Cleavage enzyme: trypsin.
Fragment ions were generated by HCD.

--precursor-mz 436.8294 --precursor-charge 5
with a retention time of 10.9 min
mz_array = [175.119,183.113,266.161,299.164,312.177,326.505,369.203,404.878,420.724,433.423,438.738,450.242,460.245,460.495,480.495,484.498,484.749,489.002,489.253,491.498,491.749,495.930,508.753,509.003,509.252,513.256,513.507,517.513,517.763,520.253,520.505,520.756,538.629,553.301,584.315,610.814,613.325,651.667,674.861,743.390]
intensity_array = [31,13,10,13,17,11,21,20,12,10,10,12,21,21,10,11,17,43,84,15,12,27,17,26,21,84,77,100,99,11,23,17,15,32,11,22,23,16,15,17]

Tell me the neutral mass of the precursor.
2179.111 Da, obtained as 5 × (m/z − 1.00728).

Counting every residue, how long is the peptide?
Number of residues: 17.

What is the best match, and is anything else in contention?
LNDSHKHKDKHKDREHR 0.99

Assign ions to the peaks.
489.25 is y7++, 553.30 is y8++, 175.12 is y1, 495.93 is y11+++, 613.33 is y14+++, 610.81 is y9++, 369.20 is y8+++, 312.18 is y2, 743.39 is y11++, 651.67 is y15+++, 538.63 is y12+++, 674.86 is y10++, 299.16 is y4++, 450.24 is y10+++, 420.72 is y6++, 584.32 is y13+++, 326.51 is y7+++, 433.42 is prec-NH3^5

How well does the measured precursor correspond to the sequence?
theoretical_mz=436.8294; error=-0.1 ppm.